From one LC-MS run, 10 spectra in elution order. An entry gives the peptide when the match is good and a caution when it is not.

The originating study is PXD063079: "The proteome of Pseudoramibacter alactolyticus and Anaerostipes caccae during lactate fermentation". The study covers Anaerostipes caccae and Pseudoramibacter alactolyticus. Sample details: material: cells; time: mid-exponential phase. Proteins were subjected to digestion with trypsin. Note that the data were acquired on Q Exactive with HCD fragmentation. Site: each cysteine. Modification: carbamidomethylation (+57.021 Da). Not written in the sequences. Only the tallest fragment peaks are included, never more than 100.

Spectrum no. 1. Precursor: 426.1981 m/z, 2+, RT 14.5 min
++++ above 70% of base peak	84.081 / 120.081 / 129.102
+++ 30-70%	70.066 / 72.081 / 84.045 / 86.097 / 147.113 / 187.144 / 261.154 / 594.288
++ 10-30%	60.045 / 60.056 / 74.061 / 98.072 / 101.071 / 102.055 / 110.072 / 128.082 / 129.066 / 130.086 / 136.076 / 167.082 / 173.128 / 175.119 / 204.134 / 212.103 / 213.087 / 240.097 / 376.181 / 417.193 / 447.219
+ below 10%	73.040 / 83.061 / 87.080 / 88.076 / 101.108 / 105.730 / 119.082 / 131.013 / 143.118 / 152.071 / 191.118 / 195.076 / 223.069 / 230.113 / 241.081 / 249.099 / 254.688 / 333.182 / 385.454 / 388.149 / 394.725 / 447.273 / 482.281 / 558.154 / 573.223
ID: QEFADGGK
Confidence: 98%
Monoisotopic mass: 850.3821 Da
Error: -0.5 ppm
Source protein: 3-hydroxybutyryl-CoA dehydrogenase (HMP0721_1665, E6MHW0)
Order not fixed by the main ion series: Q1-E2
Fragment assignments: imm(K-NH3) (84.081), y(1)-H2O+ (129.102), imm(F) (120.081), y(3)+ (261.154), imm(E-H2O) (84.045), y(1)+ (147.113), y(6)+ (594.288), y(5)+ (447.219), a(1)+ (101.071), imm(E) (102.055), y(1)-NH3+ (130.086), y(4)+ (376.181), y(2)+ (204.134), parent-H2O++ (417.193), b(2)-H2O+ (240.097), b(5)-H2O+ (573.223), a(2)+ (230.113), b(2)-NH3+ (241.081), b(3)-NH3+ (388.149), imm(K) (101.108)

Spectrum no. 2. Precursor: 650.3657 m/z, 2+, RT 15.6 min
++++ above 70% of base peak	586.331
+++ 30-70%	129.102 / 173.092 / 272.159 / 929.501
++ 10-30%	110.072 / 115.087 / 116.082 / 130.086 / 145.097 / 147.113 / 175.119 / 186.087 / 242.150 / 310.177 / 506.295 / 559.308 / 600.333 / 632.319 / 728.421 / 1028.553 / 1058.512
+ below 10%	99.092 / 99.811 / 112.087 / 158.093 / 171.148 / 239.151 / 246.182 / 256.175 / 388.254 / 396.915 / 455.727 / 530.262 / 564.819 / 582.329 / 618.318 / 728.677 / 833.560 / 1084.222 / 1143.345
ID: TAVVSNKPDAAVK
Confidence: 99%
Monoisotopic mass: 1298.7194 Da
Error: -2.0 ppm
Source protein: Putative phosphoglycolate phosphatase, bacterial (HMP0721_0648, E6MF65)
Order not fixed by the main ion series: T1-A2, S5-N6, P8-D9
Fragment assignments: b(2)+ (173.092), y(9)+ (929.501), b(3)+ (272.159), y(1)-H2O+ (129.102), y(6)+ (600.333), y(1)+ (147.113), internal AAV (242.150), a(2)+ (145.097), y(1)-NH3+ (130.086), y(7)+ (728.421), y(4)+ (388.254), y(6)-H2O+ (582.329), y(2)+ (246.182)

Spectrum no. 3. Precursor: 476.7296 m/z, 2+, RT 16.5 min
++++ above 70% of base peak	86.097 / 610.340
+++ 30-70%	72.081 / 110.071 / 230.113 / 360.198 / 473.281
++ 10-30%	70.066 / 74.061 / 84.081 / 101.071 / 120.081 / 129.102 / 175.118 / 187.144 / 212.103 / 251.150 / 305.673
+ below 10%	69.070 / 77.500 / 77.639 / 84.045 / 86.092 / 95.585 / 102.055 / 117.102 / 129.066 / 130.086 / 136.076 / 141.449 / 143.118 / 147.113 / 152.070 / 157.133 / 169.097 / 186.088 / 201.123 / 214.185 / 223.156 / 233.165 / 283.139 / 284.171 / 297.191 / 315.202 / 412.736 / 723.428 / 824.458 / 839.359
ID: unidentified
A peptide near this m/z would explain some peaks: GATIHIGQR, 2+, precursor 476.77. Ions: b(2)+ (129.066), y(1)+ (175.118), b(3)+ (230.113), y(3)+ (360.198), y(4)+ (473.281), y(5)+ (610.340), y(6)+ (723.428)

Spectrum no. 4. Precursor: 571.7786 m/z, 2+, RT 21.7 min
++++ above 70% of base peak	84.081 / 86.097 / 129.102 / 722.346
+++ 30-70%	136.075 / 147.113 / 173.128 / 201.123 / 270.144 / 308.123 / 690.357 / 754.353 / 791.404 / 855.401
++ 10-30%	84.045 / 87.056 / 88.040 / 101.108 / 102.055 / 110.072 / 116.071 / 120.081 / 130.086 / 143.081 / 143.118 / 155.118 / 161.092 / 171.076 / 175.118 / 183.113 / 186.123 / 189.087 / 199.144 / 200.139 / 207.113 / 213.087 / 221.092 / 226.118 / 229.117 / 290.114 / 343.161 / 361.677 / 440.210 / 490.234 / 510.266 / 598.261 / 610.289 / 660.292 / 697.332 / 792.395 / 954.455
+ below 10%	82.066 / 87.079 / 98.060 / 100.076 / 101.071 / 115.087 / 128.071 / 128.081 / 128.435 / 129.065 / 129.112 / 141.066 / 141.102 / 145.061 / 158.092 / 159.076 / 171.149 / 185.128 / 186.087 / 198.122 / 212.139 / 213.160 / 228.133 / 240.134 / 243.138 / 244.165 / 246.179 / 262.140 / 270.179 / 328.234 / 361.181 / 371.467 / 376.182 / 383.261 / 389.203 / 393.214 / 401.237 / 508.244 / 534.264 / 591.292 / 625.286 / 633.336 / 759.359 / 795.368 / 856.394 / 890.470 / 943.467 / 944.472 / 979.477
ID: YGSIPDTYAR
Confidence: 95%
Monoisotopic mass: 1141.5404 Da
Error: +2.0 ppm
Source protein: Glycogen synthase (glgA, E6MEA2)
Order not fixed by the main ion series: T7-A9
Fragment assignments: imm(L/I) (86.097), y(6)+ (722.346), imm(Y) (136.075), b(3)+ (308.123), y(1)+ (175.118), b(2)+ (221.092), y(4)+ (510.266), b(3)-H2O+ (290.114), y(6)++ (361.677), imm(D) (88.040), y(1)-NH3+ (158.092), y(9)+ (979.477), y(5)+ (625.286), imm(R) (129.112)

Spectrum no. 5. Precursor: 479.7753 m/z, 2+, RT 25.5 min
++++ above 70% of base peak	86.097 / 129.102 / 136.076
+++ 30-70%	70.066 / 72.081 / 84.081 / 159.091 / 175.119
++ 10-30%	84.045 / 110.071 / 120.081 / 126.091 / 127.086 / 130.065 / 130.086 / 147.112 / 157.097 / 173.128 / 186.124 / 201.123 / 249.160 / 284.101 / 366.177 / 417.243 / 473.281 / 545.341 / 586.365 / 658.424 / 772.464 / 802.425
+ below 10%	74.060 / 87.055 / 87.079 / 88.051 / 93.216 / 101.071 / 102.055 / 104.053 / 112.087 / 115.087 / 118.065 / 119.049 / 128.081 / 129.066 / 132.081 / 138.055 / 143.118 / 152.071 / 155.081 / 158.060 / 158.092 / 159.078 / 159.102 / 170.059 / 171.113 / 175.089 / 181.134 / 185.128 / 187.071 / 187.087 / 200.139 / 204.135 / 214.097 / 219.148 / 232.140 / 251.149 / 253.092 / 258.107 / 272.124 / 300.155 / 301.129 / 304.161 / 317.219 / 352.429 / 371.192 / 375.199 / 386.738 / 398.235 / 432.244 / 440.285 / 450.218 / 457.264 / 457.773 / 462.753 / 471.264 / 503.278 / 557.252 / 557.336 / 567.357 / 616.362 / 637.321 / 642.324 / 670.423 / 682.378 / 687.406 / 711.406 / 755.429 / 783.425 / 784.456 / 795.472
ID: not identified

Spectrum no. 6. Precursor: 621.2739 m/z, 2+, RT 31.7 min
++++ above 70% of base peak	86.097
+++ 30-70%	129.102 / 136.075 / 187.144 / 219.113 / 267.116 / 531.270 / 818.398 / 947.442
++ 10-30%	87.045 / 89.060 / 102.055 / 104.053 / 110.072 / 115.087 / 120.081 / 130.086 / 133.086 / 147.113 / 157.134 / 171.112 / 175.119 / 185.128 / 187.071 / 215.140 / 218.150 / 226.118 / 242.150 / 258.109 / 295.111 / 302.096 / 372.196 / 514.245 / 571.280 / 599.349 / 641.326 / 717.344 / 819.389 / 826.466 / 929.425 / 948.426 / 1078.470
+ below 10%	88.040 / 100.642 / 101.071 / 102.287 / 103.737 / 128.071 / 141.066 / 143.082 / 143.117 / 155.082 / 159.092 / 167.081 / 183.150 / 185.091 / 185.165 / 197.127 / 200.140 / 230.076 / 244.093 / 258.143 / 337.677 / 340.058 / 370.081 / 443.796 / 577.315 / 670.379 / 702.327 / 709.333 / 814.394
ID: YMETWPQMR
Confidence: 95%
Monoisotopic mass: 1240.5369 Da
Error: -2.9 ppm
Source protein: Putative ribulokinase (HMP0721_1691, E6MHY6)
Order not fixed by the main ion series: P6-M8
Fragment assignments: imm(Y) (136.075), y(4)+ (531.270), a(2)+ (267.116), y(7)+ (947.442), y(6)+ (818.398), y(1)+ (175.119), imm(E) (102.055), y(5)+ (717.344), imm(M) (104.053), b(2)+ (295.111), y(7)-H2O+ (929.425), y(8)+ (1078.470), y(4)-NH3+ (514.245), imm(Q) (101.071), imm(W) (159.092)

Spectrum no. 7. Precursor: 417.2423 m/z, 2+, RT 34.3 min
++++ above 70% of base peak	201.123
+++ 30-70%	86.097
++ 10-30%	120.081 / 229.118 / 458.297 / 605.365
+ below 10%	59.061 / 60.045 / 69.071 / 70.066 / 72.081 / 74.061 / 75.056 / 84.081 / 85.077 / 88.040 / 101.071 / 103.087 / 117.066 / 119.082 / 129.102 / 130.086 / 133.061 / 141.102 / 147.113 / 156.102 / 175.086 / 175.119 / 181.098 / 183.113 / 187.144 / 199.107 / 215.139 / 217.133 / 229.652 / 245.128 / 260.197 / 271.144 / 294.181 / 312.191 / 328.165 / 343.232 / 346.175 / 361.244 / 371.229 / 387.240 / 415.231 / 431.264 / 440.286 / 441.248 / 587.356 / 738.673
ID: DIFPTIK
Confidence: 80%
Close rivals: none of these - 20%
Fragment assignments: a(2)+ (201.123), imm(L/I) (86.097), imm(F) (120.081), y(4)+ (458.297), y(5)+ (605.365), b(2)+ (229.118), y(1)+ (147.113), imm(P) (70.066), y(2)+ (260.197), y(1)-H2O+ (129.102), internal PT-H2O (181.098), internal FPT (346.175), y(5)-H2O+ (587.356), internal PT (199.107), internal FPT-H2O (328.165), internal FP-CO (217.133), y(3)+ (361.244), a(1)+ (88.040), imm(K-NH3) (84.081), y(5)-H2O++ (294.181), internal FP (245.128), y(4)-H2O+ (440.286), y(1)-NH3+ (130.086), internal TI-CO (187.144), internal PTI (312.191), imm(T) (74.061), y(4)++ (229.652), y(3)-H2O+ (343.232), internal TI (215.139)

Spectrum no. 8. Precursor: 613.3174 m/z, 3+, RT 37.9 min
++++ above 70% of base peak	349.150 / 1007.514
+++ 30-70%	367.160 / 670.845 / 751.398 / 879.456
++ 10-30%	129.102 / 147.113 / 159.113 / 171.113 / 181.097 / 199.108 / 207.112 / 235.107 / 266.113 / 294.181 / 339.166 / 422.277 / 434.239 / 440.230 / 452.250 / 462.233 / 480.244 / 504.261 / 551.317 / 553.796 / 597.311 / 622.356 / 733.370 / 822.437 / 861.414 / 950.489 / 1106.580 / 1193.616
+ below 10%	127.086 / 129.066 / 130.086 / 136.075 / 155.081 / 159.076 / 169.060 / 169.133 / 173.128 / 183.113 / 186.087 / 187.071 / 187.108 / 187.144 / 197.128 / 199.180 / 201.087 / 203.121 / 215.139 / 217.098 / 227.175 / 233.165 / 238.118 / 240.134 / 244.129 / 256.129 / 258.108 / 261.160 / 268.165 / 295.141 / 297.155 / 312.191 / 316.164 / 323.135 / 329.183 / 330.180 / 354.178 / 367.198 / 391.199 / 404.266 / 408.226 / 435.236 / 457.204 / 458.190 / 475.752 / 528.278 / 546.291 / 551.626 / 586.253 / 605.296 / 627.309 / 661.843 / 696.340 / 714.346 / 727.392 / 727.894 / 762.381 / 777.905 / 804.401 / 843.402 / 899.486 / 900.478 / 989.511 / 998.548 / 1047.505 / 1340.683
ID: unknown

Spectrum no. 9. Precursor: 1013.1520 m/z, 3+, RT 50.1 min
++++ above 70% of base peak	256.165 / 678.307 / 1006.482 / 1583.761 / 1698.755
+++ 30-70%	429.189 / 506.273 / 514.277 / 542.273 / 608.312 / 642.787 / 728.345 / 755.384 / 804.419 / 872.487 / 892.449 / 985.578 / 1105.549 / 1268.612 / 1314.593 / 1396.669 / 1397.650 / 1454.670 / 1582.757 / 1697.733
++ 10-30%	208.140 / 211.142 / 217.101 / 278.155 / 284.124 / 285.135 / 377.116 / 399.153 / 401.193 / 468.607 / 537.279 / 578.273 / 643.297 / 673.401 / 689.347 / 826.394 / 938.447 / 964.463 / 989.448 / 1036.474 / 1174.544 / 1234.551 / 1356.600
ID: not identified

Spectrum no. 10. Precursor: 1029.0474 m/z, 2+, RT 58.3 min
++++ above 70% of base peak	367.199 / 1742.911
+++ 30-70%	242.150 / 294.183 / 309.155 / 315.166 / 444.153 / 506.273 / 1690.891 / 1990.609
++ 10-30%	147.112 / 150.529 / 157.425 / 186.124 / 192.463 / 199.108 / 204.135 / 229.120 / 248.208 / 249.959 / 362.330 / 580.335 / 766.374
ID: no confident match